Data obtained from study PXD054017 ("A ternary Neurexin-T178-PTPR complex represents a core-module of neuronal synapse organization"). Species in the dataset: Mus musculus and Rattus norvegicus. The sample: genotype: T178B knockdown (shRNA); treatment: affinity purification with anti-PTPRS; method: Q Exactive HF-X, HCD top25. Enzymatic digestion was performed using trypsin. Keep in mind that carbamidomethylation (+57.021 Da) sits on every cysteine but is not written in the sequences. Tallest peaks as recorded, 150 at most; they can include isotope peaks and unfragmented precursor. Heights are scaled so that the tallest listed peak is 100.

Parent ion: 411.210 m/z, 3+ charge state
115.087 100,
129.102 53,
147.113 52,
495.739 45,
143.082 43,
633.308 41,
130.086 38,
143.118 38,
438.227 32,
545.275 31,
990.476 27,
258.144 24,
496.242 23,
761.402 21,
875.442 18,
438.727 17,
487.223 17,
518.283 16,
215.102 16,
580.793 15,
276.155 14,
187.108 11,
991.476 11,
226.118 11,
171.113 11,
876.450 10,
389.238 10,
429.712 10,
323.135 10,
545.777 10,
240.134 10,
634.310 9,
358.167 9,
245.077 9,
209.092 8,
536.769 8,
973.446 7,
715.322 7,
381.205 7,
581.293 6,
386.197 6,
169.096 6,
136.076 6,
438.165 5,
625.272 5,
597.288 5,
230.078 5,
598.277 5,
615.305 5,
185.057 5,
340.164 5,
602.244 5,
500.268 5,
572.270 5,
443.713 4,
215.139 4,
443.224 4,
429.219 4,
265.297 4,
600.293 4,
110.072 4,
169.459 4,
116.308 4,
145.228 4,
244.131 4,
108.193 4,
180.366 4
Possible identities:
- AAVDNKDELEK: 0.99
Modifications: none | Calculated monoisotopic mass: 1230.6092 Da | Bonds covered: 10 of 10 | Measured neutral mass: 1230.608 Da | Residues whose order the peaks leave open: none
Assigned peaks: 115.087: a2, 129.102: y1-H2O, 130.086: y1-NH3, 143.082: b2, 143.118: AV-CO internal, 147.113: y1, 171.113: AV internal, 187.108: VD-CO internal, 215.102: VD internal, 230.078: DN internal, 244.131: KD internal, 245.077: DE internal, 258.144: y2-H2O, 276.155: y2, 381.205: y6++, 389.238: y3, 429.219: y7-H2O++, 429.712: y7-NH3++, 438.227: y7++, 438.727: y7++ isotope, 487.223: y8-NH3++, 495.739: y8++, 496.242: y8++ isotope, 500.268: y4-H2O, 518.283: y4, 545.275: y9++, 545.777: y9++ isotope, 580.793: y10++, 581.293: y10++ isotope, 615.305: y5-H2O, 633.308: y5, 634.310: y5 isotope, 761.402: y6, 875.442: y7, 876.450: y7 isotope, 973.446: y8-NH3, 990.476: y8, 991.476: y8 isotope